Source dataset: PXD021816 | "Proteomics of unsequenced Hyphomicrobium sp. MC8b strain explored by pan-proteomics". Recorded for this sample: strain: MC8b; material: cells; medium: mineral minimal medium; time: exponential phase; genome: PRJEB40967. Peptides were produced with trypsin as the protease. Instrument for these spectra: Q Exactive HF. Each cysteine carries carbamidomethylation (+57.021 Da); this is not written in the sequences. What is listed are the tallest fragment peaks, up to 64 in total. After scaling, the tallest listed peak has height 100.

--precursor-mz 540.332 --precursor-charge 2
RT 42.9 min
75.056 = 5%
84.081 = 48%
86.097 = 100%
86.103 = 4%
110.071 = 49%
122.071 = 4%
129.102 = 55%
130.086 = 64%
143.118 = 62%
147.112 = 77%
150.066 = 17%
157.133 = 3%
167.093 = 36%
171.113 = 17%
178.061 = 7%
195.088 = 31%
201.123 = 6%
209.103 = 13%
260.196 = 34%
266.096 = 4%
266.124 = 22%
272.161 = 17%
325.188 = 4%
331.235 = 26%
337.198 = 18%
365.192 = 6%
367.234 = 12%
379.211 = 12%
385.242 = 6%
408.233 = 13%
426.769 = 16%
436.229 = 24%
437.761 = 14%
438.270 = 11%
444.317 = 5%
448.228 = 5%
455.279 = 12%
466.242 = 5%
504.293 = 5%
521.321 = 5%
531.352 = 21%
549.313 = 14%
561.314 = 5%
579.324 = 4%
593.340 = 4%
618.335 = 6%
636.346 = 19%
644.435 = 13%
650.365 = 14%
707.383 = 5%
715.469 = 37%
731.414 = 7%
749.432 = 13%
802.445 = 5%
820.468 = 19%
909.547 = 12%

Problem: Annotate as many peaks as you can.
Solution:
86.097 immonium L/I
147.112 y1
130.086 y1-NH3
143.118 a2
129.102 y1-H2O
110.071 immonium H
84.081 immonium K-NH3
715.469 y7
167.093 int. GH-CO
260.196 y2
195.088 int. GH
331.235 y3
436.229 b5
266.124 int. GHA
531.352 y5
820.468 b9
636.346 b7
337.198 a4
171.113 b2
272.161 int. AIS
426.769 y8 2+
549.313 b6
644.435 y6
209.103 int. HA
408.233 a5
749.432 b8
909.547 y9
379.211 int. IGHA
455.279 y9 2+
731.414 b8-H2O
365.192 b4
201.123 int. IS
385.242 int. AISI
618.335 b7-H2O
521.321 a6
802.445 b9-H2O
444.317 y4

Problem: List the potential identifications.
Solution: GIGHAISIALK
Match probability: 99%

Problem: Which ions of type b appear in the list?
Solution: b2, b4, b5, b6, b7, b8 and b9.

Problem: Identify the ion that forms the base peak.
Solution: It is immonium L/I at m/z 86.097: the immonium ion of leucine or isoleucine.